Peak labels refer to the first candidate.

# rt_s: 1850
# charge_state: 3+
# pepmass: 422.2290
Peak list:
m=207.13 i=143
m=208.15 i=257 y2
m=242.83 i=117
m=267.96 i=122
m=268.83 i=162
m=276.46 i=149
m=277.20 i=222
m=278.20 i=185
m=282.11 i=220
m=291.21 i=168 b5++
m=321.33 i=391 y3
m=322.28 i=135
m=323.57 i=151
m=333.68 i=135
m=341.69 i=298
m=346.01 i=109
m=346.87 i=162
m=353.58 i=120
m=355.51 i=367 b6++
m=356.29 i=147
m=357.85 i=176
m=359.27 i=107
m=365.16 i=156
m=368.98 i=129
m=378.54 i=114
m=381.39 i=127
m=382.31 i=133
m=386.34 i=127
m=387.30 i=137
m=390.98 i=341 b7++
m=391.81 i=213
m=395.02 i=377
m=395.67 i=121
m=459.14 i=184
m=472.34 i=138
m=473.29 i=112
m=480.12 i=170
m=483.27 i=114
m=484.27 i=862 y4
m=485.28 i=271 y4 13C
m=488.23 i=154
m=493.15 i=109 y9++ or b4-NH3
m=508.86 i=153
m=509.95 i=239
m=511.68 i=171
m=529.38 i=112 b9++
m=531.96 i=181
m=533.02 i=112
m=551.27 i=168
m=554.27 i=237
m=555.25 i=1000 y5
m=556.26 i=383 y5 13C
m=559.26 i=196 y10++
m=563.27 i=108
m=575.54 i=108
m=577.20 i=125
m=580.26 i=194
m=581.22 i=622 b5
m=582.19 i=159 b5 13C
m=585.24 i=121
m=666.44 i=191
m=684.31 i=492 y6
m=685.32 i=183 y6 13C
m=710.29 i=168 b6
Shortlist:
1) M[+15.9949]K[+4.0251]ETAEAYLGK[+4.0251] (almost certain)
Mass error: +2.5 ppm
Matched intensity: 45%
Bond coverage: 6 of 10
Source protein: Endoplasmic reticulum chaperone BiP (HSPA5, P11021)
Neutral mass: 1263.665 Da

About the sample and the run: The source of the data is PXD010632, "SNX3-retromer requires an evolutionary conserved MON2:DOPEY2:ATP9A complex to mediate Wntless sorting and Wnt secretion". Sample origin: Homo sapiens. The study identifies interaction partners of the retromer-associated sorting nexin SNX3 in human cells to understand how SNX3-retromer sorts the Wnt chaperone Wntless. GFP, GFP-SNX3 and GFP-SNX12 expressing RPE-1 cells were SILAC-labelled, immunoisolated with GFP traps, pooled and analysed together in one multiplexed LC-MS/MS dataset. The sample: strain: RPE-1; material: cell lysate; extract: GFP nanotrap immunoprecipitation; silac channels: GFP (light), GFP-SNX3 (medium), GFP-SNX12 (heavy). The digesting enzyme was trypsin. These are CID spectra acquired on LTQ Orbitrap Velos. The fragment scans are low resolution (about ±0.5 m/z).